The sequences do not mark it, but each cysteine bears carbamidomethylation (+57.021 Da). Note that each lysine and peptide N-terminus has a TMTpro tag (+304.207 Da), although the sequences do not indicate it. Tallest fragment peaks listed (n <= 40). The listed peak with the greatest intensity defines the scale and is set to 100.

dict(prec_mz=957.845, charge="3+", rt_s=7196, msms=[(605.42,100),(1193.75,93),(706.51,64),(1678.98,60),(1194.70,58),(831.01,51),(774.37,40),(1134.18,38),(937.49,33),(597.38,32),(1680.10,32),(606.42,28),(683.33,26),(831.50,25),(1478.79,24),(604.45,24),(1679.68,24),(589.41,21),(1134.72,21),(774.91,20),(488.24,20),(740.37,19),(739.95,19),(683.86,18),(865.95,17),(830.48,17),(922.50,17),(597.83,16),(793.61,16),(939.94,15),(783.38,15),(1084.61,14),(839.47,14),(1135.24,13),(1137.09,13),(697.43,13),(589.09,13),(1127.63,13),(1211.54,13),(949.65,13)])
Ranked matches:
- WLPAEYEDGLSLPFGWTPGK, probability 0.90
PTMs: only the fixed ones
Molecular formula: C125[13C]14H201N25[15N]4O36
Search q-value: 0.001
Observed mass: 2870.513 Da
Peak assignments:
605.42: y3
1193.75: y8
706.51: y4
1678.98: y13
1194.70: y8 M+1
831.01: b12-H2O^2 or y13-H2O^2
774.37: b11-H2O^2
1134.18: b17^2
597.38: y8^2 or b7^2
606.42: y3 M+1
1478.79: b10
604.45: b2
740.37: b10^2
783.38: b11^2
697.43: y10^2
1211.54: b19^2
949.65: y6

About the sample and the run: In terms of species, the sample is from Macaca mulatta. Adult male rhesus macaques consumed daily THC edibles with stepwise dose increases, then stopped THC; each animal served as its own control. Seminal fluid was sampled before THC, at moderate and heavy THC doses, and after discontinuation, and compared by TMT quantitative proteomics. Experimental condition: run type: fraction series; material: seminal fluid; mixed conditions: pre-THC, moderate THC, heavy THC and post-discontinuation samples plus pooled reference. The proteins underwent trypsin digestion. The mass spectrometer was Orbitrap Fusion. Fragment m/z values are accurate only to about 0.5.